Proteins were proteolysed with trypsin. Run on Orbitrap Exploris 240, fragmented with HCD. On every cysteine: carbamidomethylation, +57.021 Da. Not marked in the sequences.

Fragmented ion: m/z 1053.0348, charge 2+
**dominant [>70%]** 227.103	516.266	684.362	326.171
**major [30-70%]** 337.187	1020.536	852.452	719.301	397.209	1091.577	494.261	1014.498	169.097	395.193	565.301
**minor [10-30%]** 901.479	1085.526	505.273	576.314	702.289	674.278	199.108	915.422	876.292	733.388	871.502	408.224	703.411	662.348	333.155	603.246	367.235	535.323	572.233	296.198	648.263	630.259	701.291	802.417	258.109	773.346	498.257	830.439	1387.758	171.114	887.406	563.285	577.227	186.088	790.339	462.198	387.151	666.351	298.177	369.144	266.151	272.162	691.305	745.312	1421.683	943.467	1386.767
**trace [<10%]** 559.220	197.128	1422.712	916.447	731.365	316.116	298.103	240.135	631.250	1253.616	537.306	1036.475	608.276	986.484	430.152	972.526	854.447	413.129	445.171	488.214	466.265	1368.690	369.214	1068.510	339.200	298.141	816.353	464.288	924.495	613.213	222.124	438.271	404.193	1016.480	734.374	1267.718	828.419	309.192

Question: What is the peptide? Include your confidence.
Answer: FGQEDAAPVVAPAPAPAPEVAT
How sure: very strong

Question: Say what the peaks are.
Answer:
| m/z | ion |
|---|---|
| 240.14 | AAP internal |
| 258.11 | DAA internal |
| 266.15 | PAP internal |
| 272.16 | y3-H2O |
| 296.20 | PVV internal |
| 298.10 | EDA-H2O internal |
| 298.14 | APE internal |
| 316.12 | EDA internal |
| 326.17 | PEV internal |
| 333.16 | b3 |
| 337.19 | APAP internal |
| 339.20 | AAPV internal |
| 367.24 | APVV internal |
| 387.15 | EDAA internal |
| 395.19 | PAPE internal |
| 397.21 | APEV internal |
| 445.17 | b4-NH3 |
| 462.20 | b4 |
| 464.29 | PVVAP internal |
| 494.26 | PAPEV internal |
| 498.26 | y5-H2O |
| 516.27 | y5 |
| 535.32 | PVVAPA internal |
| 559.22 | b5-H2O |
| 563.29 | PAPAPE internal |
| 565.30 | PAPEVA internal |
| 577.23 | b5 |
| 648.26 | b6 |
| 666.35 | y7-H2O |
| 684.36 | y7 |
| 691.31 | a7 |
| 701.29 | b7-H2O |
| 719.30 | b7 |
| 816.35 | b8 |
| 852.45 | y9 |
| 915.42 | b9 |
| 1014.50 | b10 |
| 1020.54 | y11 |
| 1068.51 | b11-NH3 |
| 1085.53 | b11 |
| 1091.58 | y12 |
| 1253.62 | b13 |
| 1386.77 | y15 |

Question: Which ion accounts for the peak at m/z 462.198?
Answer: m/z 462.198 is identified as b4, representing the first 4 residues (FGQE), charge 1+.